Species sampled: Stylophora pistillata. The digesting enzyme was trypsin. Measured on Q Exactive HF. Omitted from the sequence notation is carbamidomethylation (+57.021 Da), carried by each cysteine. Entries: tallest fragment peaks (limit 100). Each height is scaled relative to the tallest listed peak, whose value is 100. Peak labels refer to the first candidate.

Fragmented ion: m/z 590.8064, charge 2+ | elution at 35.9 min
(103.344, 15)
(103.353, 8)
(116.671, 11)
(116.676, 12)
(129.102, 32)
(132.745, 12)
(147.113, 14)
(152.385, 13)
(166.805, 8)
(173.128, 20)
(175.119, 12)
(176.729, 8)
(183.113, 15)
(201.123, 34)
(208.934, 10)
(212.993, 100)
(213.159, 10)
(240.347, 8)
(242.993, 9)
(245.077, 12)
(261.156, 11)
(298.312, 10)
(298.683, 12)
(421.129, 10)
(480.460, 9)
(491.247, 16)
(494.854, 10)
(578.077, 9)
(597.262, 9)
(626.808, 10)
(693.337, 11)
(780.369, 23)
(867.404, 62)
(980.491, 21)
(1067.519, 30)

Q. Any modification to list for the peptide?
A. No, none to report.

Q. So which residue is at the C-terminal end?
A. Residue: lysine (K).

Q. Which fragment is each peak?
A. 129.102 y(1)-H2O; 147.113 y(1); 173.128 a(2); 183.113 b(2)-H2O; 201.123 b(2); 261.156 y(3); 491.247 y(5); 693.337 y(7); 780.369 y(8); 867.404 y(9); 980.491 y(10); 1067.519 y(11)

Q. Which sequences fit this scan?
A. ISISSTTTEGGK (almost certain, 99%)